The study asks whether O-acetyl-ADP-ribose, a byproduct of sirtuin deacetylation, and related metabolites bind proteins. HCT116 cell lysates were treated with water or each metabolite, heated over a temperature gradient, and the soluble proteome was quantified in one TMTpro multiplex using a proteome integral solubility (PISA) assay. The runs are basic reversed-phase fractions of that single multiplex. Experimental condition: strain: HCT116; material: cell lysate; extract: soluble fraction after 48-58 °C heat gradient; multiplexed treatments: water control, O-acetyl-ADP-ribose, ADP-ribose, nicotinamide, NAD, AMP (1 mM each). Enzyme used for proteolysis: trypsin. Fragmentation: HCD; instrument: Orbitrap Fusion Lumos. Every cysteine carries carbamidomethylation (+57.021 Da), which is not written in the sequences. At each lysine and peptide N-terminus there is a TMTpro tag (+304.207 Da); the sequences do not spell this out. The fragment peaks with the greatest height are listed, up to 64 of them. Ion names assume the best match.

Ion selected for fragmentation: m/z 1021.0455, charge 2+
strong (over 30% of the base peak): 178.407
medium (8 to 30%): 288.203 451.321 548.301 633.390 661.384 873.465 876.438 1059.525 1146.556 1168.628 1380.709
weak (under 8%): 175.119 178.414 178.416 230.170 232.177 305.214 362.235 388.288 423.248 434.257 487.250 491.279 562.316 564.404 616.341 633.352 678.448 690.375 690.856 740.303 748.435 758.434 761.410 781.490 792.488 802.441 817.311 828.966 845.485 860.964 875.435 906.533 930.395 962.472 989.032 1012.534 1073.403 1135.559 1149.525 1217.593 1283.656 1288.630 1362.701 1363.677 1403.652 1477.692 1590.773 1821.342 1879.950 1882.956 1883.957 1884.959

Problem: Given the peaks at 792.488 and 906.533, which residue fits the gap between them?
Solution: The spacing of 114.045 matches asparagine (N), whose residue mass is 114.043.

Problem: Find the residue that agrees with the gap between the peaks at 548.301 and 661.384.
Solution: Between the peaks lies a gap of 113.083, matching leucine or isoleucine (L/I), for which the residue mass is 113.084.

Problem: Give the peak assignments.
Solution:
305.21: cleaved tag
362.24: b1
451.32: y1
491.28: b2
548.30: b3
564.40: y2
633.39: a4
661.38: b4
678.45: y3
690.86: y9 2+
758.43: b5
792.49: y4
873.47: b6
906.53: y5
1012.53: parent-NH3 2+
1135.56: b8
1168.63: y7
1283.66: y8
1362.70: y9-H2O
1363.68: y9-NH3
1380.71: y9
1477.69: b11
1590.77: b12

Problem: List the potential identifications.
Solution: GEGLPN(+0.98)FDNNNIK (prob. 0.99)

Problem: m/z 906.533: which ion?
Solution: The ion y5 gives the peak at m/z 906.533; it corresponds to the last 5 residues (NNNIK), charge 1+.